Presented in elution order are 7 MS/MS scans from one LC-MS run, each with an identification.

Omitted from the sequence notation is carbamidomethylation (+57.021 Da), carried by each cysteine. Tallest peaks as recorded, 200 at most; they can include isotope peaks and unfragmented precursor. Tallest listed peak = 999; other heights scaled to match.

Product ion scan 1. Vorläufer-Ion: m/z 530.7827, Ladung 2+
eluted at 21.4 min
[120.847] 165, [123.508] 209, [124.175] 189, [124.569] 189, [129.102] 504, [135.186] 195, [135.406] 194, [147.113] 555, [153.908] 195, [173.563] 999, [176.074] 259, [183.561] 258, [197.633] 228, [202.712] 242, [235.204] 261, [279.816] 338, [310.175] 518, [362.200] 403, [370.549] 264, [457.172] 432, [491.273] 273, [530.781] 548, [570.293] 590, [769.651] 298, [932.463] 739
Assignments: 129.102 y1-H2O | 147.113 y1 | 310.175 y2 | 491.273 b4 | 530.781 p(2+) | 570.293 y4 | 932.463 y7
Best match: KPQHPYYK
Match probability: 98%

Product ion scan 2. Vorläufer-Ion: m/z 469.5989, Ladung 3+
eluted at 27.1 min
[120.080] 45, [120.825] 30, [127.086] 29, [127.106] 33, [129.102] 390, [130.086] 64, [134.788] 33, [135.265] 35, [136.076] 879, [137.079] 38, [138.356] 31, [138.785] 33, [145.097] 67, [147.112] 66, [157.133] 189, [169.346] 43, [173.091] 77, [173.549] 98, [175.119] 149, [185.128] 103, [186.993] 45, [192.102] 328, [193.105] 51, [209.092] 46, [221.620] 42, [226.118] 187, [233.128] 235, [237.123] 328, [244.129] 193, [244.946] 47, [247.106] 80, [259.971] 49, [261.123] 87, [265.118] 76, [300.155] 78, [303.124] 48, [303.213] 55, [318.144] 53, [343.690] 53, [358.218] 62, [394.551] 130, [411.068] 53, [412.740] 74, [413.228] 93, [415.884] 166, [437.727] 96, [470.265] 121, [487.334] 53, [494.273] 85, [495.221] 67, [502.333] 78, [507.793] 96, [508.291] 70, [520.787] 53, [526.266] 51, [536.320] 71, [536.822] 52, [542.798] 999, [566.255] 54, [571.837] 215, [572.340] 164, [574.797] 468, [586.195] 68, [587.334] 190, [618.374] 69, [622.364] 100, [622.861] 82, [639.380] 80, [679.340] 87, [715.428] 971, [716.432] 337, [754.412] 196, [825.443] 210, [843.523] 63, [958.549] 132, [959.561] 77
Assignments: 129.102 y1-H2O | 130.086 y1-NH3 | 136.076 immonium Y | 137.079 immonium Y iso1 | 147.112 y1 | 237.123 a2 | 247.106 b2-H2O | 265.118 b2 | 300.155 int(ALD) | 303.213 y2 | 318.144 b3-H2O | 358.218 y6(2+) | 487.334 y4 | 536.320 y9(2+) | 536.822 y9(2+) iso1 | 571.837 y10(2+) | 572.340 y10(2+) iso1 | 618.374 y5 | 622.364 y11(2+) | 622.861 y11(2+) iso1 | 715.428 y6 | 716.432 y6 iso1 | 843.523 y7 | 958.549 y8
Best match: YTALDKPMAIRK
Match probability: 99%

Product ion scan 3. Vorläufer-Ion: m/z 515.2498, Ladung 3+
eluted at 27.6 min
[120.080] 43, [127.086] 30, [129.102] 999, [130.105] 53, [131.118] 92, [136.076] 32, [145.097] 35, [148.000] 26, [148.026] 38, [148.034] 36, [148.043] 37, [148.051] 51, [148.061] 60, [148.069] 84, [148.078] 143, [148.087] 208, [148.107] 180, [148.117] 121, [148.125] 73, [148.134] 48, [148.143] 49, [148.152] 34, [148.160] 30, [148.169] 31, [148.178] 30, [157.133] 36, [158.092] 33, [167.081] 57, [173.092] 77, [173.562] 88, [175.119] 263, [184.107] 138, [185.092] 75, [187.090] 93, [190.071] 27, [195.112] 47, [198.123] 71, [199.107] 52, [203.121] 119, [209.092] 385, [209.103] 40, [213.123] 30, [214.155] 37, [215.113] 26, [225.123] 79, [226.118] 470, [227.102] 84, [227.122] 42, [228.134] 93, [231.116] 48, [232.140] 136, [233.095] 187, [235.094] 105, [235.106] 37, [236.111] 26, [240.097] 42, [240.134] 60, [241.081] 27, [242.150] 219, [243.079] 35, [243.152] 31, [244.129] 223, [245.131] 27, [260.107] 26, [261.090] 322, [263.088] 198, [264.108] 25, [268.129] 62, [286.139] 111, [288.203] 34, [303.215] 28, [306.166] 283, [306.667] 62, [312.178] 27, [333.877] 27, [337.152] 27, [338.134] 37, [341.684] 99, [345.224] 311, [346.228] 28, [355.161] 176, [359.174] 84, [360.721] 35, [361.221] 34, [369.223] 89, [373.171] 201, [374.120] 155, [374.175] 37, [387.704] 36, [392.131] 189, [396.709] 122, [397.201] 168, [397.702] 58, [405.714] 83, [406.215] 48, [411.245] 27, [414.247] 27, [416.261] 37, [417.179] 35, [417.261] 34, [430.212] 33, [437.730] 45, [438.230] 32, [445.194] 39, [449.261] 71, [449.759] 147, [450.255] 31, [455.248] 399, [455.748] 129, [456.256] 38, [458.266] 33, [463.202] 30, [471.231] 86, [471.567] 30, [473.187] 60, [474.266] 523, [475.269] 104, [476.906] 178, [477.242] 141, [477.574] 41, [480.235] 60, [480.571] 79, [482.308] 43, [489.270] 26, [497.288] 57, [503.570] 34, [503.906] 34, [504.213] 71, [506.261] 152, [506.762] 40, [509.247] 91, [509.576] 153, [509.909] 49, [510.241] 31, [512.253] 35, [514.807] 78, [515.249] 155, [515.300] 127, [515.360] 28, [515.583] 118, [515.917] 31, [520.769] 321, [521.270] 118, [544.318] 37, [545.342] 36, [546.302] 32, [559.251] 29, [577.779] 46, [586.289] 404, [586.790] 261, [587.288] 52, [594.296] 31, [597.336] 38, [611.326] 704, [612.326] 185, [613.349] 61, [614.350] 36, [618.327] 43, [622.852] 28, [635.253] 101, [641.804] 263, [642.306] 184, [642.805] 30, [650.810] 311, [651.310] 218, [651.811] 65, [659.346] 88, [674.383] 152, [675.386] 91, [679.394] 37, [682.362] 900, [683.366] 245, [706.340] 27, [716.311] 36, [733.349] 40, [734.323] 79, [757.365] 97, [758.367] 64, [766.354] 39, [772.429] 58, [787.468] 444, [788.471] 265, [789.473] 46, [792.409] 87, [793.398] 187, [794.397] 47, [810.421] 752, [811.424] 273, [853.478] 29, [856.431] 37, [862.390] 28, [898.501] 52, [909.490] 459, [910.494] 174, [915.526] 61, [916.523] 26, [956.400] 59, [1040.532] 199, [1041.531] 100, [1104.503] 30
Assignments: 158.092 y1-NH3 | 175.119 y1 | 187.090 b3(2+) | 203.121 int(MV-CO) | 209.103 int(AH) | 215.113 y2-NH3 | 226.118 b2-H2O | 227.102 b2-NH3 | 227.122 b2-H2O iso1 | 228.134 int(VQ) | 231.116 int(MV) | 232.140 y2 | 233.095 int(EM-CO) | 235.094 int(MM-CO) | 243.079 int(EM-H2O) | 244.129 b2 | 245.131 b2 iso1 | 261.090 int(EM) | 263.088 int(MM) | 306.166 y5(2+) | 306.667 y5(2+) iso1 | 341.684 y6(2+) | 345.224 y3 | 346.228 y3 iso1 | 355.161 b3-H2O | 359.174 int(MVQ) | 373.171 b3 | 374.120 int(EMM-H2O) | 374.175 b3 iso1 | 392.131 int(EMM) | 396.709 y7-H2O(2+) | 397.201 y7-NH3(2+) | 397.702 y7-NH3(2+) iso1 | 405.714 y7(2+) | 406.215 y7(2+) iso1 | 430.212 int(MVQA) | 455.248 y8(2+) | 455.748 y8(2+) iso1 | 456.256 y4-H2O | 474.266 y4 | 475.269 y4 iso1 | 476.906 y12(3+) | 477.242 y12(3+) iso1 | 477.574 y12(3+) iso2 | 504.213 b4 | 509.247 p-H2O(3+) | 509.576 p-NH3(3+) | 509.909 p-NH3(3+) iso1 | 510.241 p-NH3(3+) iso2 | 512.253 y9-NH3(2+) | 515.249 p(3+) | 515.583 p(3+) iso1 | 515.917 p(3+) iso2 | 520.769 y9(2+) | 521.270 y9(2+) iso1 | 577.779 y10-NH3(2+) | 586.289 y10(2+) | 586.790 y10(2+) iso1 | 587.288 y10(2+) iso2 | 594.296 y5-NH3 | 611.326 y5 | 612.326 y5 iso1 | 635.253 b5 | 641.804 y11-H2O(2+) | 642.306 y11-H2O(2+) iso1 | 642.805 y11-H2O(2+) iso2 | 650.810 y11(2+) | 651.310 y11(2+) iso1 | 651.811 y11(2+) iso2 | 682.362 y6 | 683.366 y6 iso1 | 706.340 y12-NH3(2+) | 716.311 b6-H2O | 734.323 b6 | 792.409 y7-H2O | 793.398 y7-NH3 | 794.397 y7-NH3 iso1 | 810.421 y7 | 811.424 y7 iso1 | 909.490 y8 | 910.494 y8 iso1 | 1040.532 y9 | 1041.531 y9 iso1
Best match: DKEMMVQAHELGR
Match probability: 99%
Probably co-isolated: QEIDQQLR (2+), giving 288.203 y2 | 416.261 y3 | 544.318 y4 | 659.346 y5 | 772.429 y6

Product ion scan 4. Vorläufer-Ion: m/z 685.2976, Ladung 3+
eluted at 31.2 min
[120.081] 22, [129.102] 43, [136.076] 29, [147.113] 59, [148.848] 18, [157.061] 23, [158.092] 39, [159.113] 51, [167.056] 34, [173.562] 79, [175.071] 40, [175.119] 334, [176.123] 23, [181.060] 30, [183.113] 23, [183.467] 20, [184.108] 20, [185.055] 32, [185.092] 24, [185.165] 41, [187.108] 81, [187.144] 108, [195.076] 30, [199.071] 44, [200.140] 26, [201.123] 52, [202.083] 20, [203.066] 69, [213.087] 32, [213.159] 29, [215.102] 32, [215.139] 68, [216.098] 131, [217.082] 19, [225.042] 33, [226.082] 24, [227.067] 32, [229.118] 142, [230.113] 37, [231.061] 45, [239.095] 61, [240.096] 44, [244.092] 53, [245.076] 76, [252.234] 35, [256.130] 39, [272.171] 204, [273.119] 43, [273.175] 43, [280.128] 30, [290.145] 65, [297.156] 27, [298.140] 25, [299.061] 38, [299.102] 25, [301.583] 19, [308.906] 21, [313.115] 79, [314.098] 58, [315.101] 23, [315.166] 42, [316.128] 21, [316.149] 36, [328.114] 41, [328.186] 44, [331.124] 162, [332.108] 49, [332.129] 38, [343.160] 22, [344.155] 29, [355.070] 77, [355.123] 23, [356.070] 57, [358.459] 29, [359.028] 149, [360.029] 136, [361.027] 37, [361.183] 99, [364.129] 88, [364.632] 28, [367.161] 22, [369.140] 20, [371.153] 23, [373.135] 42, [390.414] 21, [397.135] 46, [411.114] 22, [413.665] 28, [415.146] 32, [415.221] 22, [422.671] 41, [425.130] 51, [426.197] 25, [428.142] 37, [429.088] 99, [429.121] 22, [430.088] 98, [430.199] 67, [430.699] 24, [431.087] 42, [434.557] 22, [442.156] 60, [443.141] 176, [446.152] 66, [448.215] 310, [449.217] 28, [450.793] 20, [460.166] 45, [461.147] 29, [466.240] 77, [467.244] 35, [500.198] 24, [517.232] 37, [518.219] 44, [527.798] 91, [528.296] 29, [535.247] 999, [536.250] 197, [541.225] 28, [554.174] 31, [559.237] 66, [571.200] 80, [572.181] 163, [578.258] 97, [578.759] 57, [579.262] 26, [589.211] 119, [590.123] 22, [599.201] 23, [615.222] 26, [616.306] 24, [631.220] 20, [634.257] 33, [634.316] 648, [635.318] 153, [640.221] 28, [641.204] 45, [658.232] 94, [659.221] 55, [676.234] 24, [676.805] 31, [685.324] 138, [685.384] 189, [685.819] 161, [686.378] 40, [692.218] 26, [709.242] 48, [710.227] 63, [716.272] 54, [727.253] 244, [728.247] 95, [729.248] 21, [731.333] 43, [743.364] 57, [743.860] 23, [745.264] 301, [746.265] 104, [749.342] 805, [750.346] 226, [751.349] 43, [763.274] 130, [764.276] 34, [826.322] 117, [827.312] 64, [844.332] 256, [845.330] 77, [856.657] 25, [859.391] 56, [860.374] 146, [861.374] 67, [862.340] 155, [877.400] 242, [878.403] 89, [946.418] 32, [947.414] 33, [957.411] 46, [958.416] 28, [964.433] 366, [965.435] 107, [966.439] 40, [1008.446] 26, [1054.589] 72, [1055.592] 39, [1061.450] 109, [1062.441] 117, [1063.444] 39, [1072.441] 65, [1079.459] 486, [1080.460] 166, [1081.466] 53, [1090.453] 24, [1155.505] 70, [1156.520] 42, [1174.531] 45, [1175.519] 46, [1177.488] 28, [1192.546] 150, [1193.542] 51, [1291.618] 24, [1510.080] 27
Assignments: 157.061 int(SS-H2O) | 158.092 y1-NH3 | 159.113 int(SV-CO) | 175.071 int(SS) | 175.119 y1 | 176.123 y1 iso1 | 185.055 int(DS-H2O) | 185.165 int(VL-CO) | 187.108 int(SV) | 199.071 int(TD-H2O) | 201.123 int(LD-CO) | 203.066 int(DS) | 213.087 b2-NH3 | 213.159 int(VL) | 215.102 int(DV) | 216.098 y4-NH3(2+) | 217.082 int(TD) | 227.067 int(DE-H2O) | 229.118 int(LD) | 230.113 b2 | 231.061 int(DD) | 244.092 int(QD) | 245.076 int(DE) | 273.119 y2-NH3 | 290.145 y2 | 298.140 int(LDS-H2O) | 313.115 int(DSQ-H2O) | 314.098 int(TDD-H2O) | 315.101 int(TDD-H2O) iso1 | 316.149 int(LDS) | 328.114 b3-NH3 | 328.186 int(VLD) | 331.124 int(DSQ) | 332.108 int(TDD) | 332.129 int(DSQ) iso1 | 343.160 int(QDV) | 344.155 y3-NH3 | 361.183 y3 | 415.221 int(SVLD) | 430.199 y4-H2O | 442.156 b4-H2O | 443.141 b4-NH3 | 446.152 int(DSQD) | 448.215 y4 | 449.217 y4 iso1 | 460.166 b4 | 517.232 y5-H2O | 518.219 y5-NH3 | 535.247 y5 | 536.250 y5 iso1 | 571.200 b5-H2O | 572.181 b5-NH3 | 589.211 b5 | 616.306 y6-H2O | 634.316 y6 | 635.318 y6 iso1 | 658.232 b6-H2O | 659.221 b6-NH3 | 731.333 y7-H2O | 745.264 b7-H2O | 746.265 b7-H2O iso1 | 749.342 y7 | 750.346 y7 iso1 | 751.349 y7 iso2 | 763.274 b7 | 764.276 b7 iso1 | 844.332 b8-H2O | 845.330 b8-H2O iso1 | 859.391 y8-H2O | 860.374 y8-NH3 | 861.374 y8-NH3 iso1 | 862.340 b8 | 877.400 y8 | 878.403 y8 iso1 | 946.418 y9-H2O | 947.414 y9-NH3 | 957.411 b9-H2O | 958.416 b9-H2O iso1 | 964.433 y9 | 965.435 y9 iso1 | 966.439 y9 iso2 | 1061.450 y10-H2O | 1062.441 y10-NH3 | 1063.444 y10-NH3 iso1 | 1072.441 b10-H2O | 1079.459 y10 | 1080.460 y10 iso1 | 1081.466 y10 iso2 | 1090.453 b10 | 1174.531 y11-H2O | 1175.519 y11-NH3 | 1177.488 b11 | 1192.546 y11 | 1193.542 y11 iso1 | 1291.618 y12
Best match: QTDDESSVLDSQDVSSADR
Match probability: 99%

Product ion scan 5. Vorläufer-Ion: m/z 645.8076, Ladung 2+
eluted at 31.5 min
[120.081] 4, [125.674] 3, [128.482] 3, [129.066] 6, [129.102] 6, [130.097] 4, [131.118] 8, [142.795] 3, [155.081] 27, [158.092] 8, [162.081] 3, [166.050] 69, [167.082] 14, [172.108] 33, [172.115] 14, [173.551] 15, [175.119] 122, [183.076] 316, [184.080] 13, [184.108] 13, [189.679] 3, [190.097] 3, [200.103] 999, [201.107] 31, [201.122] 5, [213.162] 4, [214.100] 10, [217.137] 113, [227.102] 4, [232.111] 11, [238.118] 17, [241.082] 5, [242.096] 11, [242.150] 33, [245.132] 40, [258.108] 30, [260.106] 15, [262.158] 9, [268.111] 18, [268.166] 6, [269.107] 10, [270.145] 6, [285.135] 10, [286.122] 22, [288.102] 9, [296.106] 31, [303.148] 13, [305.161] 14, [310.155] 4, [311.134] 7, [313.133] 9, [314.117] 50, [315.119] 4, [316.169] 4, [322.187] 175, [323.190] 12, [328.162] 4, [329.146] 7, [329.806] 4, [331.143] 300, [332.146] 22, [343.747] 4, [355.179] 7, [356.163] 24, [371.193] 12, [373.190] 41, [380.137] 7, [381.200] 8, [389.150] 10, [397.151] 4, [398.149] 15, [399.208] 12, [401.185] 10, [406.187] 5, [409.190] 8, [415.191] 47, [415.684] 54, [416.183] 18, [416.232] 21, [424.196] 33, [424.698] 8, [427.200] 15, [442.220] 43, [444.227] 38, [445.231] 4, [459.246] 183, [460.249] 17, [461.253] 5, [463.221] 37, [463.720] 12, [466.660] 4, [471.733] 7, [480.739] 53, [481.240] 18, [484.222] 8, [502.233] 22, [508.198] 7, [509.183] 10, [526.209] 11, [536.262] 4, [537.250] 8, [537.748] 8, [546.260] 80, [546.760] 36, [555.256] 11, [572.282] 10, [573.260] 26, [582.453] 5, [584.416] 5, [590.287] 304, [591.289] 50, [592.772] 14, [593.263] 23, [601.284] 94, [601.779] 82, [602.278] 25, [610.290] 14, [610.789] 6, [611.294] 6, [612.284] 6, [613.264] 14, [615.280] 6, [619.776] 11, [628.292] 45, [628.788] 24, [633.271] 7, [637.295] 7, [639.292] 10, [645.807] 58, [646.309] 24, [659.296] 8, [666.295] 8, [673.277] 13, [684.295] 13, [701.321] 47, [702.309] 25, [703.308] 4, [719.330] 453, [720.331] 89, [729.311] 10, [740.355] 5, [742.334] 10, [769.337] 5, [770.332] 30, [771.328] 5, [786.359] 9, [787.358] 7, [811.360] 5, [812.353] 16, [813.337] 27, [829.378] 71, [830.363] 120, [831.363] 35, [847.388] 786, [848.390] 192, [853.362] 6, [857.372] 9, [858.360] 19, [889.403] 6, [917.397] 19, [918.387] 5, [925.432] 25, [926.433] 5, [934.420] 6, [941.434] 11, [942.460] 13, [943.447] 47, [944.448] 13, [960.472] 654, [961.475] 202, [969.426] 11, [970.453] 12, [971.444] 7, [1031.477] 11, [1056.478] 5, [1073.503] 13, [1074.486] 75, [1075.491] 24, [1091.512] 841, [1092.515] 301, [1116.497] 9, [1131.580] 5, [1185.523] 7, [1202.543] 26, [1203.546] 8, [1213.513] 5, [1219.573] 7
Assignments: 120.081 immonium F | 158.092 y1-NH3 | 172.108 a2 | 175.119 y1 | 183.076 b2-NH3 | 184.080 b2-NH3 iso1 | 200.103 b2 | 201.107 b2 iso1 | 217.137 int(ML-CO) | 232.111 int(QM-CO) | 242.150 int(LQ) | 245.132 int(ML) | 258.108 int(QE) | 260.106 int(QM) | 269.107 int(MH) | 285.135 int(HF) | 303.148 a3 | 305.161 y2-NH3 | 313.133 b3-H2O | 314.117 b3-NH3 | 315.119 b3-NH3 iso1 | 322.187 y2 | 323.190 y2 iso1 | 331.143 b3 | 332.146 b3 iso1 | 371.193 int(LQE) | 373.190 int(QML) | 380.137 int(EMH-H2O) | 389.150 int(QEM) | 398.149 int(EMH) | 415.191 y6-H2O(2+) | 415.684 y6-NH3(2+) | 416.183 y6-NH3(2+) iso1 | 416.232 a4 | 424.196 y6(2+) | 424.698 y6(2+) iso1 | 427.200 b4-NH3 | 442.220 y3-NH3 | 444.227 b4 | 445.231 b4 iso1 | 459.246 y3 | 460.249 y3 iso1 | 461.253 y3 iso2 | 471.733 y7-H2O(2+) | 480.739 y7(2+) | 481.240 y7(2+) iso1 | 502.233 int(MLQE) | 526.209 int(QEMH) | 537.250 y8-H2O(2+) | 537.748 y8-H2O(2+) iso1 | 546.260 y8(2+) | 546.760 y8(2+) iso1 | 555.256 b5-NH3 | 572.282 b5 | 573.260 y4-NH3 | 590.287 y4 | 591.289 y4 iso1 | 601.284 y9-H2O(2+) | 610.290 y9(2+) | 610.789 y9(2+) iso1 | 611.294 y9(2+) iso2 | 637.295 p-NH3(2+) | 645.807 p(2+) | 646.309 p(2+) iso1 | 684.295 b6-NH3 | 701.321 b6 | 702.309 y5-NH3 | 703.308 y5-NH3 iso1 | 719.330 y5 | 720.331 y5 iso1 | 829.378 y6-H2O | 830.363 y6-NH3 | 831.363 y6-NH3 iso1 | 847.388 y6 | 848.390 y6 iso1 | 941.434 a8 | 942.460 y7-H2O | 943.447 y7-NH3 | 944.448 y7-NH3 iso1 | 960.472 y7 | 961.475 y7 iso1 | 969.426 b8 | 1073.503 y8-H2O | 1074.486 y8-NH3 | 1075.491 y8-NH3 iso1 | 1091.512 y8 | 1092.515 y8 iso1 | 1116.497 b9 | 1202.543 y9-NH3 | 1203.546 y9-NH3 iso1 | 1219.573 y9
Best match: AQMLQEMHFR
Match probability: 99%

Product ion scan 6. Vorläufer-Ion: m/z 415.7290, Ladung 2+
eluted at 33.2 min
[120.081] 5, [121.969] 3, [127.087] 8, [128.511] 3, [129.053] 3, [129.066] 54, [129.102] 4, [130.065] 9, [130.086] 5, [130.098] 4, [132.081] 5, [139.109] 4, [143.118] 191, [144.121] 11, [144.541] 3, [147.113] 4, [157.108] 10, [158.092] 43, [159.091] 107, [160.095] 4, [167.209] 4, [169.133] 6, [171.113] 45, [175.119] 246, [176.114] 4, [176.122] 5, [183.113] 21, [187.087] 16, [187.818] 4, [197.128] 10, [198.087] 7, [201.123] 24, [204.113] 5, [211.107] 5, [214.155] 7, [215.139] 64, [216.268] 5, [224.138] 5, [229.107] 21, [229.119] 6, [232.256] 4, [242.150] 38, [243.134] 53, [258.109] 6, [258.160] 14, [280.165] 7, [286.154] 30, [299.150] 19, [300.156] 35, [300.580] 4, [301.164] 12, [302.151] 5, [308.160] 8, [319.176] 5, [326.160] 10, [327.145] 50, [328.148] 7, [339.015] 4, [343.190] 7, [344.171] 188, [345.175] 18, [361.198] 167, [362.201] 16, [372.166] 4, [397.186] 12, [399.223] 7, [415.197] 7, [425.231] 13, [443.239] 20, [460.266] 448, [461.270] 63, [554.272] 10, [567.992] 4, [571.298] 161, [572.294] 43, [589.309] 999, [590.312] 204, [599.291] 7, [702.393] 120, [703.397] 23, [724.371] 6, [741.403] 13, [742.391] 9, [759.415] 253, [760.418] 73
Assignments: 129.066 b2 | 143.118 int(GI-CO) | 144.121 int(GI-CO) iso1 | 157.108 y1-H2O | 158.092 y1-NH3 | 159.091 immonium W | 160.095 immonium W iso1 | 171.113 int(GI) | 175.119 y1 | 176.122 y1 iso1 | 201.123 int(EV-CO) | 211.107 int(EV-H2O) | 214.155 a3 | 215.139 int(IE-CO) | 224.138 b3-H2O | 229.119 int(EV) | 242.150 b3 | 243.134 int(IE) | 286.154 y4-H2O(2+) | 300.156 int(GIE) | 343.190 y5-NH3(2+) | 344.171 y2-NH3 | 345.175 y2-NH3 iso1 | 361.198 y2 | 362.201 y2 iso1 | 397.186 int(EVW-H2O) | 399.223 int(GIEV) | 415.197 int(EVW) | 443.239 y3-NH3 | 460.266 y3 | 461.270 y3 iso1 | 571.298 y4-H2O | 589.309 y4 | 590.312 y4 iso1 | 702.393 y5 | 703.397 y5 iso1 | 741.403 y6-H2O | 742.391 y6-NH3 | 759.415 y6 | 760.418 y6 iso1
Best match: AGIEVWR
Match probability: 99%

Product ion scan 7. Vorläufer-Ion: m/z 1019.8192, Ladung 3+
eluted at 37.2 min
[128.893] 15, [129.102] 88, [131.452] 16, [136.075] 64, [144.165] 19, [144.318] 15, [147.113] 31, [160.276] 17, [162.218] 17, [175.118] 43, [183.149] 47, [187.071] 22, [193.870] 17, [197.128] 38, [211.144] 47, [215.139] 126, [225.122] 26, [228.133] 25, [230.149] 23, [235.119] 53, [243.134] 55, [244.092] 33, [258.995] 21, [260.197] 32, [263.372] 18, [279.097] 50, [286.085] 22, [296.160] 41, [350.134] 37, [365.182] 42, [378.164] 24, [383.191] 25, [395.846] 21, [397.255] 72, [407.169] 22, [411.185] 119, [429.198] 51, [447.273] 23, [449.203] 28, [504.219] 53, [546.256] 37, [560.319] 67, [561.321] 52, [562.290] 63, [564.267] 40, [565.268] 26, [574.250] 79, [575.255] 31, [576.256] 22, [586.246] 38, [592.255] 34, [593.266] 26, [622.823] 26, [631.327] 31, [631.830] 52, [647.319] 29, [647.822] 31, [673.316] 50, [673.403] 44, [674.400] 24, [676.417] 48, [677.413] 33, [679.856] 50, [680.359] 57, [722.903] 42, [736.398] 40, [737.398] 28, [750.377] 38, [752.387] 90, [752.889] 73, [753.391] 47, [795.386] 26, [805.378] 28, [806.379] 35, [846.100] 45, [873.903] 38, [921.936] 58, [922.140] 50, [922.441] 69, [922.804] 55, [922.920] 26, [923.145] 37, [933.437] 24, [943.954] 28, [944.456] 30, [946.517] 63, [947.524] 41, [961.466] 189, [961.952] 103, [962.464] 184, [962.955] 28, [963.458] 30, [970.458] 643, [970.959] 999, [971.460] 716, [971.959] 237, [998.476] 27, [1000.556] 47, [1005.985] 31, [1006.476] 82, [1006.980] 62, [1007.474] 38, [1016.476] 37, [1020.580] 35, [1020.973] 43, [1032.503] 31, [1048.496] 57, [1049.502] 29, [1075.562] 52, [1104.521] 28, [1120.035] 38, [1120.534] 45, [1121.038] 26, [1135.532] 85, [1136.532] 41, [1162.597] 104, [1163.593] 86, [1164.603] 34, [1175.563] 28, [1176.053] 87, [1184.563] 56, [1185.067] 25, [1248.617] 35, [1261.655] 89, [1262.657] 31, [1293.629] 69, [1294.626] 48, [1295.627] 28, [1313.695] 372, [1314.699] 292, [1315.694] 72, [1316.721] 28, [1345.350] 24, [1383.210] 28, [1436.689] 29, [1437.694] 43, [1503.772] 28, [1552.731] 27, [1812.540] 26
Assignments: 136.075 immonium Y | 175.118 y1 | 215.139 a2 | 225.122 b2-H2O | 243.134 b2 | 296.160 b3-H2O | 350.134 int(ADY) | 378.164 int(DYV) | 407.169 int(PGHD) | 411.185 b4-H2O | 429.198 b4 | 449.203 int(ADYV) | 504.219 int(PPGHD) | 562.290 y5 | 564.267 a5 | 565.268 a5 iso1 | 574.250 b5-H2O | 575.255 b5-H2O iso1 | 576.256 b5-H2O iso2 | 592.255 b5 | 673.316 b6-H2O | 750.377 y7 | 921.936 y18(2+) | 922.441 y18(2+) iso1 | 961.466 y9 | 961.952 b18(2+) | 962.464 y9 iso1 | 970.458 y19(2+) | 970.959 y19(2+) iso1 | 971.460 y19(2+) iso2 | 971.959 y19(2+) iso3 | 1005.985 y20(2+) | 1048.496 y10 | 1049.502 y10 iso1 | 1120.035 y22(2+) | 1120.534 y22(2+) iso1 | 1121.038 y22(2+) iso2 | 1135.532 y11 | 1136.532 y11 iso1 | 1175.563 y23-NH3(2+) | 1248.617 y12 | 1436.689 y14 | 1437.694 y14 iso1
Best match: ELADYVQDLAPPGHDTSLSSPNSTGTTQR
Match probability: 99%

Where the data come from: The sample was digested using trypsin. Data were collected on Orbitrap Fusion.